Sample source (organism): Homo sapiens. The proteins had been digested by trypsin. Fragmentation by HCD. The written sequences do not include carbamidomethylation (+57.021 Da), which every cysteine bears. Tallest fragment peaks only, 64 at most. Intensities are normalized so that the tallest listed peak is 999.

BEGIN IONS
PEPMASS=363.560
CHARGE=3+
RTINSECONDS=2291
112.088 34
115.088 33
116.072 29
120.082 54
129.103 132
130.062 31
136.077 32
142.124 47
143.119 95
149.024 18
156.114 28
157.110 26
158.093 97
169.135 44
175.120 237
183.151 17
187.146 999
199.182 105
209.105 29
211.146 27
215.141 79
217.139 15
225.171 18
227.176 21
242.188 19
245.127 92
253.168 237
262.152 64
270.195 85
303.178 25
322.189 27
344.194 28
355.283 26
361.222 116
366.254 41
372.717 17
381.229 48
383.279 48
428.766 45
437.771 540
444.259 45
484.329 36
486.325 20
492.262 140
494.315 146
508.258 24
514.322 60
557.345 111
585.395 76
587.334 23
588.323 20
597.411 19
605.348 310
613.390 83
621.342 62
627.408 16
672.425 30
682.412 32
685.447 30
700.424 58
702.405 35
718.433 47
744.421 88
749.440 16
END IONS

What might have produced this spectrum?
{"TLIRIMVSR": "99%"}

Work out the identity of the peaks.
imm(R-17) 112.088; y1-18 157.110; y1-17 158.093; y1 175.120; a2 187.146; int(LI-28) 199.182; b2 215.141; int(LI) 227.176; y2-17 245.127; y2 262.152; int(IR) 270.195; y5(2+) 303.178; y3-17 344.194; y3 361.222; y6-17(2+) 372.717; y6(2+) 381.229; int(LIR) 383.279; y7-18(2+) 428.766; y7(2+) 437.771; b4 484.329; y4 492.262; y8(2+) 494.315; int(IRIM) 514.322; y5-18 587.334; y5-17 588.323; b5 597.411; y5 605.348; y6-17 744.421

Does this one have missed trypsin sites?
1; cleavage was missed after R4.

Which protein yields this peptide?
Annexin A11 (ANXA11, P50995), residues 453 to 461 (shared; other genes: 1).

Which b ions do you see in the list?
b2, b4 and b5.